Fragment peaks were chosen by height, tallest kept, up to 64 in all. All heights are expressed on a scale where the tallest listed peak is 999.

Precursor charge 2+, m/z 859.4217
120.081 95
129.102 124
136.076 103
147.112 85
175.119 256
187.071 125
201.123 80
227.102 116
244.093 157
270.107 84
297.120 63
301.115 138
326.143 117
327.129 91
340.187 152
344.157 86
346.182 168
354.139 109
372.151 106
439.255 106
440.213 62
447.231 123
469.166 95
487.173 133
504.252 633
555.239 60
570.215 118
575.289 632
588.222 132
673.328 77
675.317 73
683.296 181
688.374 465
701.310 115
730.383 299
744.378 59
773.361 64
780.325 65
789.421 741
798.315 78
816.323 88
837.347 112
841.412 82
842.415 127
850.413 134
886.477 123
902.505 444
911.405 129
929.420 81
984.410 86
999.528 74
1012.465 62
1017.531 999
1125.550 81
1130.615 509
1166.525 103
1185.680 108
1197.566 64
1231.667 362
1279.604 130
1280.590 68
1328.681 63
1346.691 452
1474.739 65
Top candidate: GGEGADTLDLTLAGTGNR
Reliability: almost certain, 99%
Calculated mass: 1716.8279 Da
Precursor error: +0.6 ppm
Share of listed intensity explained: 72%
Bond coverage: 14 of 17
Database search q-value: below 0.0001
Observed mass: 1716.829 Da
Peaks accounted for:
mz,ion
175.119,y1
187.071,GE internal
244.093,b3
301.115,b4
344.157,a5
346.182,y3
354.139,b5-H2O
372.151,b5
447.231,y4
469.166,b6-H2O
487.173,b6
504.252,y5
570.215,b7-H2O
575.289,y6
588.222,b7
683.296,b8-H2O
688.374,y7
701.310,b8
789.421,y8
850.413,precursor-H2O++
902.505,y9
911.405,b10-H2O
929.420,b10
999.528,y10-H2O
1012.465,b11-H2O
1017.531,y10
1125.550,b12-H2O
1130.615,y11
1231.667,y12
1328.681,y13-H2O
1346.691,y13
1474.739,y15

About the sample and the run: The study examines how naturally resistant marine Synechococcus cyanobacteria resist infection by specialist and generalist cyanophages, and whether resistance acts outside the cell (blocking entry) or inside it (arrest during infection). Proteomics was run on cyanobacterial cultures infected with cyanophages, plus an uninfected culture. Cleaved with trypsin. The instrument in this experiment was Q Exactive; ions were fragmented by HCD.